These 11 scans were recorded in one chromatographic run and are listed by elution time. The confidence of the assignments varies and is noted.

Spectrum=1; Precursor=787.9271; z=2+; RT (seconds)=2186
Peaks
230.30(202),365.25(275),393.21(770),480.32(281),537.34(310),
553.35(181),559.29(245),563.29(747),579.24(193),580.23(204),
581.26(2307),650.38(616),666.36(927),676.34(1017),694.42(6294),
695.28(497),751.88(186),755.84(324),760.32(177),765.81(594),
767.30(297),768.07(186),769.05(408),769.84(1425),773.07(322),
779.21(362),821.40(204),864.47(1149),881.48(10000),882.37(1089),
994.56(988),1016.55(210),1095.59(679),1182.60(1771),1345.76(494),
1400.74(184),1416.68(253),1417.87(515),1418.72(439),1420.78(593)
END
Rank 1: (+229.16)-YSTLPPQQQQR, probability 99%
Matched peaks: a1+ = 365.25, b1+ = 393.21, b2+ = 480.32, a3+ = 553.35, y4+ = 559.29, b3-H2O+ = 563.29, b3+ = 581.26, a4+ = 666.36, b4-H2O+ = 676.34, b4+ = 694.42, b4+ iso1 = 695.28, y6-NH3+ = 767.30, y7-NH3+ = 864.47, y7+ = 881.48, y7+ iso1 = 882.37, y8+ = 994.56, b7+ = 1016.55, y9+ = 1095.59, y10+ = 1182.60, b10+ = 1400.74

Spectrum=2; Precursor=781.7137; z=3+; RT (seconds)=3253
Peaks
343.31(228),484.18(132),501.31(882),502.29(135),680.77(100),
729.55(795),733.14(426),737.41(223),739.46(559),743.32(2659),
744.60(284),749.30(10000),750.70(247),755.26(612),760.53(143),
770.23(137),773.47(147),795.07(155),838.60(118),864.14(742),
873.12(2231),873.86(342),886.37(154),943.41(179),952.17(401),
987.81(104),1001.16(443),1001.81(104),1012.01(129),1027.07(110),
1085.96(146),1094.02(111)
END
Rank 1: (+229.16)-GGGGGGGGGGGGGRGGGGFHSGGNRGR isolated at M+1, probability 60%; else (+229.16)-ILSHDAC(+57.02)YFSRTSNNDIT, probability 10%; else another sequence or form, probability 30%
The evidence is split between these peptides.
Matched peaks, assuming the first: b9+ or y16++ = 743.32, b21++ = 864.14

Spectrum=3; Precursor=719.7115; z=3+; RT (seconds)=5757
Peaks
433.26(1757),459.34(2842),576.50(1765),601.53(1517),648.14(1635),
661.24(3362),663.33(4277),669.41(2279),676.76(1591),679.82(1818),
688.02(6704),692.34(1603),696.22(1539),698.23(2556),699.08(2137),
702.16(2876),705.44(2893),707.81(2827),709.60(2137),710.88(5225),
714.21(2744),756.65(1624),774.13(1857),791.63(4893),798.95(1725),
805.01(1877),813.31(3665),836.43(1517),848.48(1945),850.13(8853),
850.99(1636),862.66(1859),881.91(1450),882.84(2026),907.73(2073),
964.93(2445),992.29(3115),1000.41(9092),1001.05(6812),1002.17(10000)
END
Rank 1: (+229.16)-NDSVVAGGGAIEMELSK(+229.16), carrying a sodium ion in place of a proton (+21.982 Da) at an undetermined site, probability 30%; else another sequence or form, probability 70%
Matched peaks: b2+ = 459.34, y3+ = 576.50, b12++ = 661.24, y4+ = 705.44, y12++ = 707.81, b14++ = 791.63, y5+ = 836.43, y15++ = 850.13, y16++ = 907.73

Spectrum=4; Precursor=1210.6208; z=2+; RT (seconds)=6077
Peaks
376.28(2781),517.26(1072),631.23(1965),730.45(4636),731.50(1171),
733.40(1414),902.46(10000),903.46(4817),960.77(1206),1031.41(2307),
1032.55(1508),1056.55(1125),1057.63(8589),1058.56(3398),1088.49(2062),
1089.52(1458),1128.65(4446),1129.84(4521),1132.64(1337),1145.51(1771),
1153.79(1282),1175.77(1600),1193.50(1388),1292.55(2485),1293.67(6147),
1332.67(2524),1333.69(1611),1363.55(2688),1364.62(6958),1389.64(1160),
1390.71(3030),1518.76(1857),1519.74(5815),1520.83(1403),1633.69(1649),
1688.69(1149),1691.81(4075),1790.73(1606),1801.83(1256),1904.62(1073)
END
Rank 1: (+229.16)-DATNVGDEGGFAPNILEN(+0.98)K(+229.16), probability 45%; else (+229.16)-DATNVGDEGGFAPN(+0.98)ILENK(+229.16), probability 40%
The doubt is over which residue is modified.
Matched peaks, assuming the first: y1+ = 376.28, b3+ = 517.26, b4+ = 631.23, b5+ = 730.45, b5+ iso1 = 731.50, y4+ = 733.40, b7+ = 902.46, b7+ iso1 = 903.46, b8+ = 1031.41, b8+ iso1 = 1032.55, y7+ = 1057.63, y7+ iso1 = 1058.56, b9+ = 1088.49, b9+ iso1 = 1089.52, y8+ = 1128.65, b10+ = 1145.51, b11+ = 1292.55, y10+ = 1332.67, y10+ iso1 = 1333.69, b12+ = 1363.55, y11+ = 1389.64, y12+ = 1518.76, y13+ = 1633.69

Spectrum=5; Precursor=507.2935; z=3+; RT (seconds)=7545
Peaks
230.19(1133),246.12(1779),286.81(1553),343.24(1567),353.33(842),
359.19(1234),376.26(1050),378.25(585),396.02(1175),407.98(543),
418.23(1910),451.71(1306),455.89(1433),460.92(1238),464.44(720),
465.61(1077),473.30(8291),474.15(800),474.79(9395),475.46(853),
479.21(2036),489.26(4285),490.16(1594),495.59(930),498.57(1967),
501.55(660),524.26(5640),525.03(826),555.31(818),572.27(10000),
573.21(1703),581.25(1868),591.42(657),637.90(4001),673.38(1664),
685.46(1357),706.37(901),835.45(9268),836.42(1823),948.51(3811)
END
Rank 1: (+229.16)-ITFDEIVNIAR, probability 99%
Matched peaks: y2+ = 246.12, y5++ = 286.81, b1+ or y6++ = 343.24, y3+ = 359.19, y7++ = 407.98, b5++ = 418.23, y8++ or b6-H2O++ = 465.61, y4+ = 473.30, y4+ iso1 = 474.15, b6++ = 474.79, prec-H2O+++ = 501.55, b7++ = 524.26, y5-NH3+ = 555.31, y5+ = 572.27, y5+ iso1 = 573.21, b8++ = 581.25, b3+ = 591.42, b9++ = 637.90, b10++ = 673.38, y6+ = 685.46, b4+ = 706.37, b5+ = 835.45, b5+ iso1 = 836.42, b6+ = 948.51

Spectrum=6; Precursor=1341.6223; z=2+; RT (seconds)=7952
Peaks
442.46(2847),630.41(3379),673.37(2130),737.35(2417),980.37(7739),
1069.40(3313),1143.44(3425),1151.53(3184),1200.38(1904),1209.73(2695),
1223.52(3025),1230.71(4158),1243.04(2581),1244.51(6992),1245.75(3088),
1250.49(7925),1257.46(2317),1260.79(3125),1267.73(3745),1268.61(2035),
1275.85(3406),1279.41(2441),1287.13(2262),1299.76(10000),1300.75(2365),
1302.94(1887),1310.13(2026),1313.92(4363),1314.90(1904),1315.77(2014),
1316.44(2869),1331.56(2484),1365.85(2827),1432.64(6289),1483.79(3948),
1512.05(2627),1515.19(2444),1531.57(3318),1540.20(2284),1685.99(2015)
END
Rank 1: (+229.16)-LVTSPC(+57.02)C(+47.98)IVTSTYGWTANM(+15.99)ER, probability 40%; else another sequence or form, probability 60%
Matched peaks: b2+ = 442.46, b4+ = 630.41, y6+ = 737.35, y8+ = 980.37, y9+ = 1143.44, b8+ = 1151.53, y10+ = 1244.51, b9+ = 1250.49, y11+ = 1331.56, y12+ = 1432.64, y13+ = 1531.57

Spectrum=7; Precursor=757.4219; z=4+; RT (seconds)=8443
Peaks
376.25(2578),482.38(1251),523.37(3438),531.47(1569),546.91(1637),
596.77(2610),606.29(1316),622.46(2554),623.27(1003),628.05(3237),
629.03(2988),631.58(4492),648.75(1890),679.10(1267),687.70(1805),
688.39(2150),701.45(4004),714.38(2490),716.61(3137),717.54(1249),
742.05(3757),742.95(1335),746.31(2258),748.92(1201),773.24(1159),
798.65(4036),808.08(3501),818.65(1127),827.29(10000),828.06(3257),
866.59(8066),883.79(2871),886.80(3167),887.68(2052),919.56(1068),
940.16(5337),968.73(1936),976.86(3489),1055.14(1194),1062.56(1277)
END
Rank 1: (+229.16)-GTDLW(+3.99)LGVDALGLNIYEK(+229.16)DDK(+229.16), probability 80%; else another sequence or form, probability 20%
Matched peaks: y1+ = 376.25, y4++ = 482.38, y5++ = 546.91, y3+ = 606.29, b10-H2O++ = 622.46, b10++ = 631.58, b12++ = 716.61, y8++ = 742.05, b13++ = 773.24, y9++ or y17-H2O+++ = 798.65, y10++ = 827.29, y11++ = 883.79, b15++ = 886.80, b6+ = 919.56, y13++ = 976.86

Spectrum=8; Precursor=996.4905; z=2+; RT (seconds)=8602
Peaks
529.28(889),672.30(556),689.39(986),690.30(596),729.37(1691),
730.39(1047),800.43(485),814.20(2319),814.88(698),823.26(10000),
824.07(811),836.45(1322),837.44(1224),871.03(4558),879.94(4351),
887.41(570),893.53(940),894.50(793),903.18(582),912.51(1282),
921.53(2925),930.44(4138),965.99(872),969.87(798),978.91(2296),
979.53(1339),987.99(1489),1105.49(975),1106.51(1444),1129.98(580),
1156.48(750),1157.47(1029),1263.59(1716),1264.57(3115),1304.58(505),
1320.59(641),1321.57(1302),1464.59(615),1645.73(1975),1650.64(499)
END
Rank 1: (+229.16)-IWC(+57.02)FGPDGTGPNILTD, probability 90%
Matched peaks: b2+ = 529.28, y6+ = 672.30, b3+ = 689.39, y7+ = 729.37, y7+ iso1 = 730.39, b4+ = 836.45, y9+ = 887.41, b5+ = 893.53, b7+ = 1105.49, y12+ = 1156.48, b9+ = 1263.59, b10+ = 1320.59

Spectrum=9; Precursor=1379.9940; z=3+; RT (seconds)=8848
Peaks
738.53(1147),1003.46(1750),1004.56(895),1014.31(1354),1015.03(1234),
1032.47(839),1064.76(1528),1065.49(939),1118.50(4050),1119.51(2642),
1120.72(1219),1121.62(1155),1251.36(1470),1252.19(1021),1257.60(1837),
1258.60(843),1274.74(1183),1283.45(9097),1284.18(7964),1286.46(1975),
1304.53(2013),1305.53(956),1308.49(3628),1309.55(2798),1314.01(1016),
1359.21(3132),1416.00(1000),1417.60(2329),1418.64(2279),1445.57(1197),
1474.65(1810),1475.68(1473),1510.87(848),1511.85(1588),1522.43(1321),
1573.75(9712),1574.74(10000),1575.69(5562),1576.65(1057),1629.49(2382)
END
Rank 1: (+229.16)-EAMQQADDWLGVPQVITPEEIIHPDVDEHSVM(+15.99)TY, probability 85%; else another sequence or form, probability 15%
Matched peaks: b7+ = 1003.46, b7+ iso1 = 1004.56, y17++ = 1014.31, y18++ = 1064.76, b8+ = 1118.50, b8+ iso1 = 1119.51, y22++ = 1283.45, b9+ = 1304.53, b9+ iso1 = 1305.53, y11+ = 1308.49, y11+ iso1 = 1309.55, b23++ = 1416.00, b10+ = 1417.60, b10+ iso1 = 1418.64, y12+ = 1445.57, b11+ = 1474.65, b11+ iso1 = 1475.68, y26++ = 1510.87, b12+ = 1573.75, b12+ iso1 = 1574.74

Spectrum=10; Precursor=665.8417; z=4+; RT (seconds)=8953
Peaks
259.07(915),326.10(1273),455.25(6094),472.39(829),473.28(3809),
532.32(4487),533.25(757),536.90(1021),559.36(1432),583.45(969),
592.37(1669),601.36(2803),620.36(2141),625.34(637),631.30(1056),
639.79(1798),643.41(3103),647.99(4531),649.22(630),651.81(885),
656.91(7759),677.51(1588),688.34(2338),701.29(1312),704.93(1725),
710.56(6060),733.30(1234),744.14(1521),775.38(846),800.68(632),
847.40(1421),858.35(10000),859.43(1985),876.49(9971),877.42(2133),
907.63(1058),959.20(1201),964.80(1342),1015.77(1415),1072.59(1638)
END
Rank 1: (+229.16)-FDGALNVDLTEFQTNLVPYPR with a sodium ion in place of a proton (+21.982 Da) (unlocalised), probability 40%; else another sequence or form, probability 60%
Matched peaks: y4+ = 532.32, y4+ iso1 = 533.25, a4+ = 592.37, b4+ = 620.36, y5+ = 631.30, b11-H2O++ = 704.93, b5+ = 733.30, y12++ or y6+ = 744.14, y13++ = 800.68, b6+ = 847.40, y7+ = 858.35, y7+ iso1 = 859.43, y15++ = 907.63, b15++ = 959.20, y16++ = 964.80, b16++ = 1015.77

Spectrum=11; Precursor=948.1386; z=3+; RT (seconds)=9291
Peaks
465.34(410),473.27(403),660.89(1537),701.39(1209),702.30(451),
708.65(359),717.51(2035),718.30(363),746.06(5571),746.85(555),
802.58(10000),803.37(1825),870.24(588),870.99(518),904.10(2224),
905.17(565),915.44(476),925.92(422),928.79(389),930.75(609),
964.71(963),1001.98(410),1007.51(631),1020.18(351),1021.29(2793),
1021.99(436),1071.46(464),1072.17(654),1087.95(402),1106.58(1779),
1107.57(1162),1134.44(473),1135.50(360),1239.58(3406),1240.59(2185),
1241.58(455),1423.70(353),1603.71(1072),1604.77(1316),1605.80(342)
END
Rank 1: (+229.16)-EAM(+15.99)QQADDWLGIPQVITPEEIVD, probability 90%
Matched peaks: b9++ = 660.89, y6+ = 701.39, y6+ iso1 = 702.30, b10++ = 717.51, b11++ = 746.06, b12++ = 802.58, y8+ = 915.44, b15++ = 964.71, b16++ = 1021.29, b17++ = 1071.46, b8+ = 1134.44, b8+ iso1 = 1135.50, y11+ = 1239.58, y11+ iso1 = 1240.59, b12+ = 1603.71, b12+ iso1 = 1604.77

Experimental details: Sample origin: Homo sapiens. Sample conditions: fraction: 18. Digest: trypsin. These are CID spectra acquired on Orbitrap Fusion Lumos. The fragment scans are low resolution (about ±0.5 m/z).